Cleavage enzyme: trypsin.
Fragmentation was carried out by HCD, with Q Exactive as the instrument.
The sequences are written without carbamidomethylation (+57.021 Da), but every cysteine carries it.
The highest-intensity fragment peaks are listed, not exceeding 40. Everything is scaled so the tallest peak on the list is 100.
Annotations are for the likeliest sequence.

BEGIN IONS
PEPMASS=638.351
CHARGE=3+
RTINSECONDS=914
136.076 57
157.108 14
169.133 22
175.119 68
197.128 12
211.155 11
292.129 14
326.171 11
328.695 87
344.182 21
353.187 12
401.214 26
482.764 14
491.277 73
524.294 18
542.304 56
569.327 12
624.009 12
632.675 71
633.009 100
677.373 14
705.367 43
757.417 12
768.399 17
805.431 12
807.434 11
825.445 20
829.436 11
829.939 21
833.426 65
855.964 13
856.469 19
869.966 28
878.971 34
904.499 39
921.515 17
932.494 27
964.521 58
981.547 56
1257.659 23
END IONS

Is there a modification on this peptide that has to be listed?
No, nothing to report.

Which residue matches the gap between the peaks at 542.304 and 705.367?
Measured gap 163.063 versus residue mass 163.063: a match to tyrosine (Y).

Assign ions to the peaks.
175.119 y1; 401.214 y3; 328.695 y5^2+; 981.547 y8; 491.277 y8^2+; 829.436 y15^2+; 878.971 y16^2+; 542.304 b6; 705.367 b7; 353.187 b7^2+; 833.426 b8; 932.494 b9; 1257.659 b12; 869.966 b16^2+; 157.108 y1-H2O; 768.399 y6-NH3; 964.521 y8-NH3; 482.764 y8-NH3^2+; 677.373 y11-H2O^2+; 524.294 b6-H2O; 344.182 b7-H2O^2+; 805.431 a8; 904.499 a9; 632.675 parent-NH3^3+; 169.133 VP-CO internal; 197.128 VP internal; 292.129 YQ internal; 326.171 PVE internal; 136.076 Y immonium; 633.009 parent-NH3^3+ isotope; 829.939 y15^2+ isotope

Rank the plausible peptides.
RVGGATYQVPVEVRPER - 0.99

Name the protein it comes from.
Small ribosomal subunit protein uS7 (rpsG, A3DIZ8, Acetivibrio thermocellus), residues 79 to 95.

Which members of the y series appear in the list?
y1, y3, y5, y8, y15 and y16.